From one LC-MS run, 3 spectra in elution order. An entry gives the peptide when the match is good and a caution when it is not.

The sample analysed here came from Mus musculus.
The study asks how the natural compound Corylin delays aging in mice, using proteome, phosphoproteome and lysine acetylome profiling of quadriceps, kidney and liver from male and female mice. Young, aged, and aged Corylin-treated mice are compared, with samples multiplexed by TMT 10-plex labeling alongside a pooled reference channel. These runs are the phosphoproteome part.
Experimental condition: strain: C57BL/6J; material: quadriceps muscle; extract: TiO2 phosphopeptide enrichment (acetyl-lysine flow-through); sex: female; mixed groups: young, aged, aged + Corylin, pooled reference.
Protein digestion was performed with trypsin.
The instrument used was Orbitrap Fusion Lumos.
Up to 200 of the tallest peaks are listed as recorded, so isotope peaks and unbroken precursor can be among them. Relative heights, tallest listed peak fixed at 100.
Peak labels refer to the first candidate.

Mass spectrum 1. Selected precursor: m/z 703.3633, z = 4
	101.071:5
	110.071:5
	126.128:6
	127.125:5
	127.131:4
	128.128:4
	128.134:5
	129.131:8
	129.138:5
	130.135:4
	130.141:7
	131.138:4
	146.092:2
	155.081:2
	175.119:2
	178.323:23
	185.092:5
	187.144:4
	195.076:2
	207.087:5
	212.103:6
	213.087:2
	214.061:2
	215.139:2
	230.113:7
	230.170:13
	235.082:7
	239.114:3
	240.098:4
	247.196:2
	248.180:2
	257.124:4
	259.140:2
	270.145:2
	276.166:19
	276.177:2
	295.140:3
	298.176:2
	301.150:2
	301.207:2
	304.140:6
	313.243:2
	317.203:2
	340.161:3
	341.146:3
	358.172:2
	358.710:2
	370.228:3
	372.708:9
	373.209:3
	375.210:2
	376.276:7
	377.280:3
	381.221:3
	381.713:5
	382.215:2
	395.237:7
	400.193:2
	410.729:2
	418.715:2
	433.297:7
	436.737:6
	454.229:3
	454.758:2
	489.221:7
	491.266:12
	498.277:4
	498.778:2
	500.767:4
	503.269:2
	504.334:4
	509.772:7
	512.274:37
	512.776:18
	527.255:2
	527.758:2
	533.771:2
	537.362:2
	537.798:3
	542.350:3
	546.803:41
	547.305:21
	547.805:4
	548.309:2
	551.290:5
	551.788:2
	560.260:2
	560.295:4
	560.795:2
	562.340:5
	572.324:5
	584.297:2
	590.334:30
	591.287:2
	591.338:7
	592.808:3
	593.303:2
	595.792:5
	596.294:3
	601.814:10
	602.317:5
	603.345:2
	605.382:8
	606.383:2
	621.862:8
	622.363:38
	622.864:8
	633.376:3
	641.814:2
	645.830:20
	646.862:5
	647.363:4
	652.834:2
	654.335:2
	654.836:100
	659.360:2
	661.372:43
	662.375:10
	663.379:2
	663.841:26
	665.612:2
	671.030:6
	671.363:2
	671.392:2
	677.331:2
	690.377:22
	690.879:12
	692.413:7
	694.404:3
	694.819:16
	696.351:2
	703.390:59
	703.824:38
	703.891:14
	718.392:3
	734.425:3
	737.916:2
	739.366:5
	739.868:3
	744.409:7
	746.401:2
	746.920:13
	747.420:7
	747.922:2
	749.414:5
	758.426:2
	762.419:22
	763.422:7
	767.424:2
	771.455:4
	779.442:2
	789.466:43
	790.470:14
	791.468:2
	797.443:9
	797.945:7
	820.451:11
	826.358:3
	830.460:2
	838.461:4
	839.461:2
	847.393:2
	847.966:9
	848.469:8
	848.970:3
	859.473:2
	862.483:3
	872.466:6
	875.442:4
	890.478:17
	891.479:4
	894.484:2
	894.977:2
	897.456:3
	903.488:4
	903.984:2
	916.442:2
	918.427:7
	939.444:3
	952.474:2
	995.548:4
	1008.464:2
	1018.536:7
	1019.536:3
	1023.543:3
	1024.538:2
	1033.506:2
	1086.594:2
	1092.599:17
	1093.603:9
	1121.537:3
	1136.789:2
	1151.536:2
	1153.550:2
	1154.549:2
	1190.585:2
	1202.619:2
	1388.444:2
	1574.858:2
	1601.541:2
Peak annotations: Q immonium (101.071) | H immonium (110.071) | reporter (126.128) | reporter (127.125) | reporter (127.131) | reporter (128.128) | reporter (128.134) | reporter (129.131) | reporter (129.138) | reporter (130.135) | reporter (130.141) | reporter (131.138) | int PS (185.092) | int TL-CO (187.144) | int TQ-H2O (212.103) | int TL (215.139) | int TQ (230.113) | tag ion (230.170) | int QQ (257.124) | int SIP (298.176) | int ATQ (301.150) | b1 (317.203) | int TQQ-H2O (340.161) | int TQQ (358.172) | y1 (376.276) | y1 iso1 (377.280) | y6 2+ (395.237) | y2 (433.297) | y7-H2O 2+ (454.758) | b3 (491.266) | y8-H3PO4 2+ (498.277) | y8-H3PO4 2+ iso1 (498.778) | y3 (504.334) | y9-H3PO4 2+ (546.803) | y9-H3PO4 2+ iso1 (547.305) | y9-H3PO4 2+ iso2 (547.805) | y9-H3PO4 2+ iso3 (548.309) | a4 (562.340) | b4-H2O (572.324) | b4 (590.334) | b4 iso1 (591.338) | y9 2+ (595.792) | y9 2+ iso1 (596.294) | y10-H3PO4 2+ (603.345) | y4 (605.382) | y4 iso1 (606.383) | a5 (633.376) | y11-H3PO4 2+ (646.862) | y11-H3PO4 2+ iso1 (647.363) | b5 (661.372) | b5 iso1 (662.375) | b5 iso2 (663.379) | y12-H3PO4 2+ (690.377) | y12-H3PO4 2+ iso1 (690.879) | y5 (692.413) | a6 (734.425) | y12 2+ (739.366) | y12 2+ iso1 (739.868) | b6-H2O (744.409) | y13-H3PO4 2+ (746.920) | y13-H3PO4 2+ iso1 (747.420) | y13-H3PO4 2+ iso2 (747.922) | b6 (762.419) | b6 iso1 (763.422) | y6-H2O (771.455) | y6 (789.466) | y6 iso1 (790.470) | y6 iso2 (791.468) | y14-H3PO4 2+ (797.443) | y14-H3PO4 2+ iso1 (797.945) | y15-H3PO4 2+ (847.966) | y15-H3PO4 2+ iso1 (848.469) | y15-H3PO4 2+ iso2 (848.970) | a7 (862.483) | b7-H2O (872.466) | b7 (890.478) | b7 iso1 (891.479) | y16-NH3 2+ (952.474) | y8-H3PO4 (995.548) | b8 (1018.536) | b8 iso1 (1019.536) | y9-H3PO4 (1092.599) | y9-H3PO4 iso1 (1093.603) | y9 (1190.585) | b10-H2O (1202.619)
Suggested sequence: [TMT6plex]-SSSVATQQTTLSSIPS[Phospho]HPSTAGK[TMT6plex]
Assignment confidence: secure
Precursor error: -0.8 ppm
Share of listed intensity explained: 47%

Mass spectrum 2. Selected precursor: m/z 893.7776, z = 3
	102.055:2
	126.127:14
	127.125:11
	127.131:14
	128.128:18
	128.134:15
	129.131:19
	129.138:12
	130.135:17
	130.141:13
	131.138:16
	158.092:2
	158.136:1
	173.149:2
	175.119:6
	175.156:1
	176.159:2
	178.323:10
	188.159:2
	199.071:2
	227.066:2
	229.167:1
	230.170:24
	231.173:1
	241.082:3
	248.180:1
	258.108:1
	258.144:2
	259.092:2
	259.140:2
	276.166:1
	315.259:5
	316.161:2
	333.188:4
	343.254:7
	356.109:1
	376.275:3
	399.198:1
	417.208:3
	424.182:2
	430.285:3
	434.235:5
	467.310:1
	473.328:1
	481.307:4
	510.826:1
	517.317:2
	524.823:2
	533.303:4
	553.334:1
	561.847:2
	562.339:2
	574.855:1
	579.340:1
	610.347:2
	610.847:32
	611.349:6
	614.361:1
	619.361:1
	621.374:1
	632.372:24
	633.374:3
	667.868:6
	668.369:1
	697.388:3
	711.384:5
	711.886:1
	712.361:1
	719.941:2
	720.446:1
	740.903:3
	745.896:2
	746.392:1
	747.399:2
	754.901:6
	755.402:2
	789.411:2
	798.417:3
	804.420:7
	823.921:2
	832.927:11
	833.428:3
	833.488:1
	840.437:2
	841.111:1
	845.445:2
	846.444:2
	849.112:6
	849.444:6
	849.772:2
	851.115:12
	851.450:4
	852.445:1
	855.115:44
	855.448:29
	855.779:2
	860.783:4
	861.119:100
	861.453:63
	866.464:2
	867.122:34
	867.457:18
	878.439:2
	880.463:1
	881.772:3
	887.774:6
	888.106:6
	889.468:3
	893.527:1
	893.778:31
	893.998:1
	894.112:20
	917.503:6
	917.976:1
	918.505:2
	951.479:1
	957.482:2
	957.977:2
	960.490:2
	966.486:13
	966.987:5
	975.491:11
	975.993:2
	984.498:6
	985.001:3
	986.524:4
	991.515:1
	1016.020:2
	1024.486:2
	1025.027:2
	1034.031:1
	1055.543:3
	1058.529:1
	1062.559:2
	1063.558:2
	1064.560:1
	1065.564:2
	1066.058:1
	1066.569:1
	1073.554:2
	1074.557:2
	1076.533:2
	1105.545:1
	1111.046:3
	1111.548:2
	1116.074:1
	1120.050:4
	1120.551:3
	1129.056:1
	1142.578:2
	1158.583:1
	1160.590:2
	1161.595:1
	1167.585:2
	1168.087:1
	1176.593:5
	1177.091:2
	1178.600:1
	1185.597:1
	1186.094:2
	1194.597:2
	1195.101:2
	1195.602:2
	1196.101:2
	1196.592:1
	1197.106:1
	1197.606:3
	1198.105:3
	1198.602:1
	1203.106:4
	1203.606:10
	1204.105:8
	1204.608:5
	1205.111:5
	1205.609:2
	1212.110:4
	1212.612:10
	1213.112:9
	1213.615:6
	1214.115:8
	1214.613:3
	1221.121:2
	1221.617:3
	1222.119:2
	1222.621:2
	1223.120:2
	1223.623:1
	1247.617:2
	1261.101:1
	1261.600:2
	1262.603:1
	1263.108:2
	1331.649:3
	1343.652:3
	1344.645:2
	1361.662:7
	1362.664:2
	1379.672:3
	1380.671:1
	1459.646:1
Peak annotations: reporter (126.127) | reporter (127.125) | reporter (127.131) | reporter (128.128) | reporter (128.134) | reporter (129.131) | reporter (129.138) | reporter (130.135) | reporter (130.141) | reporter (131.138) | y1-NH3 (158.092) | y1 (175.119) | tag ion (230.170) | tag ion iso1 (231.173) | int VTG (258.144) | y2-NH3 (259.140) | y2 (276.166) | a1 (315.259) | y3-NH3 (316.161) | y3 (333.188) | b1 (343.254) | y4-NH3 (417.208) | b2 (430.285) | y4 (434.235) | b5 2+ (481.307) | b3 (517.317) | b6 2+ (524.823) | y5 (533.303) | b7 2+ (553.334) | b8 2+ (610.847) | b8 2+ iso1 (611.349) | y6-H2O (614.361) | int SSSK[TMT6plex] (619.361) | y6 (632.372) | y6 iso1 (633.374) | b9 2+ (667.868) | b9 2+ iso1 (668.369) | b10 2+ (711.384) | b10 2+ iso1 (711.886) | b11-H2O 2+ (745.896) | b11-H2O 2+ iso1 (746.392) | y7 (747.399) | b11 2+ (754.901) | b11 2+ iso1 (755.402) | b12-H2O 2+ (789.411) | b12 2+ (798.417) | y8 (804.420) | b13-H3PO4 2+ (832.927) | b13-H3PO4 2+ iso1 (833.428) | precursor-H3PO4 3+ (861.119) | precursor-H3PO4 3+ iso1 (861.453) | precursor-H2O 3+ (887.774) | precursor-H2O 3+ iso1 (888.106) | b14-H3PO4 2+ (889.468) | precursor 3+ (893.778) | precursor 3+ iso1 (894.112) | y9 (917.503) | b15-H3PO4 2+ (917.976) | y9 iso1 (918.505) | b16-H3PO4 2+ (975.491) | b16-H3PO4 2+ iso1 (975.993) | y10-H3PO4 (986.524) | b16 2+ (1024.486) | b17-H3PO4 2+ (1025.027) | y11-H3PO4 (1073.554) | y11-H3PO4 iso1 (1074.557) | y20-H3PO4 2+ (1076.533) | y21-H3PO4 2+ (1120.050) | y21-H3PO4 2+ iso1 (1120.551) | y12-H3PO4 (1160.590) | y12-H3PO4 iso1 (1161.595) | y13-H3PO4 (1247.617) | y14-H3PO4 (1361.662) | y14-H3PO4 iso1 (1362.664) | y14 (1459.646)
Suggested sequence: [TMT6plex]-LSSSK[TMT6plex]SGDNSSSS[Phospho]LGDVVTGTR
Assignment confidence: probable
Not ruled out: [TMT6plex]-LSSSK[TMT6plex]SGDNSSS[Phospho]SLGDVVTGTR (outside chance)
Too few site-determining ions to place the modification firmly.
Precursor error: -2.1 ppm
Share of listed intensity explained: 59%
Protein match: Voltage-dependent L-type calcium channel subunit beta-1 (Cacnb1, Q8R3Z5)

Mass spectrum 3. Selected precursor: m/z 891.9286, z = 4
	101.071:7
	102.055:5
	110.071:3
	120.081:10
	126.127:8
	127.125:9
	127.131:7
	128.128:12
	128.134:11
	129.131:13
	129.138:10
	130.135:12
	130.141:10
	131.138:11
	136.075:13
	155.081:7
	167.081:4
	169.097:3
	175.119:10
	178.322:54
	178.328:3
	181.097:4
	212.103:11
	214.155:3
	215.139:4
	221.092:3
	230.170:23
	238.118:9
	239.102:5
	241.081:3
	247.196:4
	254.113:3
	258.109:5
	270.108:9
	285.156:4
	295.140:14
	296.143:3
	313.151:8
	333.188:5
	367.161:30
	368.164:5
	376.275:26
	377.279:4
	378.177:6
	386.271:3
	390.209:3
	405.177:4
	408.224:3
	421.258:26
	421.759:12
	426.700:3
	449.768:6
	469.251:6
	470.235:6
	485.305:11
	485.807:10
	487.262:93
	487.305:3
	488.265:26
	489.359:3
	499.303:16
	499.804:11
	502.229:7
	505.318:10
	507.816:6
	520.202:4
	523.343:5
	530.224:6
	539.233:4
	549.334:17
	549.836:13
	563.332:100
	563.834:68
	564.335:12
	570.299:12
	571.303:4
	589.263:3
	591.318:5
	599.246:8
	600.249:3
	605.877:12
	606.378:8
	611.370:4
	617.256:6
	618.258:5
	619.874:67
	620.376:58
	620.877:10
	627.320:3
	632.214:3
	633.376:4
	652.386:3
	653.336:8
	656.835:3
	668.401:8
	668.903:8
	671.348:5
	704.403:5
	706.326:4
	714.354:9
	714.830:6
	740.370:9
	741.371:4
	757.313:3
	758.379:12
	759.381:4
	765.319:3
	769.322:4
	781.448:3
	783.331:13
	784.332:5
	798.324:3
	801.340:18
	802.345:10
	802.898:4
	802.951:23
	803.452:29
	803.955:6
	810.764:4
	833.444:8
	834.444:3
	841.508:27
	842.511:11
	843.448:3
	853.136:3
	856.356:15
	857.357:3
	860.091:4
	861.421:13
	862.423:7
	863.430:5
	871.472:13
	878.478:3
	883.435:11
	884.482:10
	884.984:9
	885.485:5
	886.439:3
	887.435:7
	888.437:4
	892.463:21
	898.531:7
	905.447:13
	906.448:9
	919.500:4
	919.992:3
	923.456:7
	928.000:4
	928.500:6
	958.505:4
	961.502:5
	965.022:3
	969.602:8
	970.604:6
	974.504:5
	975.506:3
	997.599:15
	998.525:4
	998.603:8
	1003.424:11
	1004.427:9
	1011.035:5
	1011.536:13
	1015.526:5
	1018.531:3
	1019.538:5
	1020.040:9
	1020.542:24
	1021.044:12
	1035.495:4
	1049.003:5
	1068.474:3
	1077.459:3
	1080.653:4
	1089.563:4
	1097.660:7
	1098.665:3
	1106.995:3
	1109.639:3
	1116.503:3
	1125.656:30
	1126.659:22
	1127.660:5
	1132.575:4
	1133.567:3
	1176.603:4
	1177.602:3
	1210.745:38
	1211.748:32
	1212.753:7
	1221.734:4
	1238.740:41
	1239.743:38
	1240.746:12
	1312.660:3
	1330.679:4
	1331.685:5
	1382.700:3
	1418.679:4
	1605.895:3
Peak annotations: Q immonium (101.071) | F immonium (120.081) | reporter (126.127) | reporter (127.125) | reporter (127.131) | reporter (128.128) | reporter (128.134) | reporter (129.131) | reporter (129.138) | reporter (130.135) | reporter (130.141) | reporter (131.138) | Y immonium (136.075) | int PG (155.081) | y1 (175.119) | int PGG (212.103) | int TL (215.139) | tag ion (230.170) | int PGD (270.108) | int GVQ (285.156) | int PGGT (313.151) | y3 (333.188) | int PPGD (367.161) | int PPGD iso1 (368.164) | b1 (386.271) | y4 (390.209) | b6 2+ (421.258) | b6 2+ iso1 (421.759) | b7 2+ (449.768) | y5-H2O (469.251) | y5-NH3 (470.235) | y5 (487.262) | y5 iso1 (488.265) | b8 2+ (499.303) | b8 2+ iso1 (499.804) | int PGDYS (520.202) | int PPGDY (530.224) | b9 2+ (563.332) | b9 2+ iso1 (563.834) | b9 2+ iso2 (564.335) | y6-H3PO4 (570.299) | y6-H3PO4 iso1 (571.303) | int PPGDYS (617.256) | int PPGDYS iso1 (618.258) | b10 2+ (619.874) | b10 2+ iso1 (620.376) | b10 2+ iso2 (620.877) | b11 2+ (668.401) | b11 2+ iso1 (668.903) | y7-H3PO4 (671.348) | y14 2+ (714.830) | y8-H3PO4 (758.379) | y8-H3PO4 iso1 (759.381) | y7 (769.322) | b14 2+ (802.951) | b14 2+ iso1 (803.452) | b14 2+ iso2 (803.955) | b6 (841.508) | b6 iso1 (842.511) | y8 (856.356) | y8 iso1 (857.357) | b15 2+ (884.482) | b15 2+ iso1 (884.984) | b15 2+ iso2 (885.485) | b7 (898.531) | y9-H3PO4 (905.447) | y9-H3PO4 iso1 (906.448) | b16 2+ (928.000) | b16 2+ iso1 (928.500) | a8 (969.602) | a8 iso1 (970.604) | b8 (997.599) | b8 iso1 (998.603) | y9 (1003.424) | y9 iso1 (1004.427) | y10-H3PO4 (1018.531) | b18-H3PO4 2+ (1020.040) | a9 (1097.660) | a9 iso1 (1098.665) | y10 (1116.503) | b9 (1125.656) | b9 iso1 (1126.659) | b9 iso2 (1127.660) | y12-H3PO4 (1176.603) | y12-H3PO4 iso1 (1177.602) | a10 (1210.745) | a10 iso1 (1211.748) | a10 iso2 (1212.753) | b10 (1238.740) | b10 iso1 (1239.743) | b10 iso2 (1240.746) | y14-H3PO4 (1330.679) | y14-H3PO4 iso1 (1331.685)
Suggested sequence: [TMT6plex]-RVALGDGVQLPPGDYSTT[Phospho]PGGTLFSTT[Phospho]PGGTR
Assignment confidence: favoured
Not ruled out: [TMT6plex]-RVALGDGVQLPPGDYST[Phospho]TPGGTLFSTT[Phospho]PGGTR (outside chance)
Too few site-determining ions to place the modification firmly.
Protein match: Eukaryotic translation initiation factor 4E-binding protein 1 (Eif4ebp1, Q60876)